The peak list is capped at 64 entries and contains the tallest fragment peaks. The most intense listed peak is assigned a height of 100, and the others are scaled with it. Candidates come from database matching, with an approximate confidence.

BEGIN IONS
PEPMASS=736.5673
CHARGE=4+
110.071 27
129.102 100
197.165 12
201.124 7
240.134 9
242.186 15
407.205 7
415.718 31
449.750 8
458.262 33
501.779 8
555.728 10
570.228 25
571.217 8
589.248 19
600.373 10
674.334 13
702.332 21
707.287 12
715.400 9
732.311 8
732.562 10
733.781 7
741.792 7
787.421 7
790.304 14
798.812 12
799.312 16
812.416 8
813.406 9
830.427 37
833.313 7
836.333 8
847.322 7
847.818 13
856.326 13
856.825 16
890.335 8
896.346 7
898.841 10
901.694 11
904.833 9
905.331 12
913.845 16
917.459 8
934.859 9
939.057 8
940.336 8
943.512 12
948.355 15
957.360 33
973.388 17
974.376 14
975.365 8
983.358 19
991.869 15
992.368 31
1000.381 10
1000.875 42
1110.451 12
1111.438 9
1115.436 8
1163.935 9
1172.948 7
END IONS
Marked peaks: 570.228 (y5), 707.287 (y6 +H), 836.333 (y7 +E), 973.388 (y8 +H), 1110.451 (y9 +H), 555.728 (y9²⁺), 741.792 (y12²⁺ +QED), 798.812 (y13²⁺ +N), 856.326 (y14²⁺ +D), 571.217 (y14³⁺), 913.845 (y15²⁺ +N[Deamidated]), 957.360 (y16²⁺ +S), 1000.875 (y17²⁺ +S), 939.057 (y24³⁺), 242.186 (b2 +KL), 600.373 (b5 +TEK), 715.400 (b6 +D), 830.427 (b7 +D), 415.718 (b7²⁺), 943.512 (b8 +I), 790.304 (y13-NH3²⁺), 847.322 (y14-H2O²⁺), 847.818 (y14-NH3²⁺), 904.833 (y15-H2O²⁺), 905.331 (y15-NH3²⁺), 948.355 (y16-H2O²⁺), 991.869 (y17-H2O²⁺), 992.368 (y17-NH3²⁺), 1163.935 (y20-NH3²⁺), 812.416 (b7-H2O), 813.406 (b7-NH3), 407.205 (b7-NH3²⁺), 732.311 (p-NH3⁴⁺), 201.124 (internal IS), 110.071 (Imm-H), 732.562 (p-NH3⁴⁺ iso1), 799.312 (y13²⁺ iso1), 856.825 (y14²⁺ iso1), 974.376 (y8 iso1), 975.365 (y8 iso2), 1111.438 (y9 iso1)
Best candidate: KLTEKDDISSN[Deamidated]DNQEDHHEHHNNAD (prob. 0.75) / KLTEKDDISSNDN[Deamidated]QEDHHEHHNNAD (prob. 0.20)

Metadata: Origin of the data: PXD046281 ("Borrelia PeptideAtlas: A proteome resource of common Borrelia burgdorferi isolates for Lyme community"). Material from Borreliella burgdorferi was analysed. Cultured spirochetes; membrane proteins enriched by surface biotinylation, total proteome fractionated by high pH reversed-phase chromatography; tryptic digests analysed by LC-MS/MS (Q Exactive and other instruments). Sample details: run type: fraction series; strain: B31-5A4; extract: total proteome, high pH reversed-phase fractionation; fraction: fraction 6.